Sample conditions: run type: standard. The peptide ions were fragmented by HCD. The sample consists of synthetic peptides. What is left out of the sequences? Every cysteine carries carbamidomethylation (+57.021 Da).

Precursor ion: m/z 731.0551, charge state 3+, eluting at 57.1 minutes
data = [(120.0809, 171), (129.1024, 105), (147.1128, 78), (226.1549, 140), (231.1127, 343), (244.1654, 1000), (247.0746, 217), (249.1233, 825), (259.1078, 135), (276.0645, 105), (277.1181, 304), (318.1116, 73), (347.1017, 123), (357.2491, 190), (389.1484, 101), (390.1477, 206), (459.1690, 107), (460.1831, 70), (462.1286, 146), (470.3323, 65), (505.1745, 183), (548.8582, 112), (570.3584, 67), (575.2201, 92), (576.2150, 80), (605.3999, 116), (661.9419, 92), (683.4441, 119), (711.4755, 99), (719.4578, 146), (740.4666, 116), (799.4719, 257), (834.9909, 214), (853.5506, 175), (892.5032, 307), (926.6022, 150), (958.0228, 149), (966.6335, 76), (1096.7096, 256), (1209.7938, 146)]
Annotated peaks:
ion	m/z
y1	147.1128
y2	244.1654
y3	357.2491
y4	470.3323
y7	711.4755
y9	926.6022
y11	1096.7096
y11²⁺	548.8582
y12	1209.7938
y12²⁺	605.3999
y13²⁺	661.9419
y14²⁺	719.4578
y15²⁺	799.4719
y16²⁺	834.9909
y17²⁺	892.5032
y18²⁺	958.0228
b2	277.1181
y1-H2O	129.1024
y2-H2O	226.1549
b2-H2O	259.1078
b3-H2O	390.1477
b4-H2O	505.1745
b5-H2O	576.2150
a2	249.1233
int MD	247.0746
int CD	276.0645
int MDA	318.1116
int DAC	347.1017
int CDI	389.1484
int ACDI	460.1831
int DACD	462.1286
imm. F	120.0809
Match: EFMDACDILGLSKAAVILPK (0.99)
Modifications: only the fixed ones
Error: +0.3 ppm
Intensity explained: 85%
Observed mass: 2190.143 Da
Residues the ladder does not order: E1-F2, G10-L11, S12-K13, A14-V16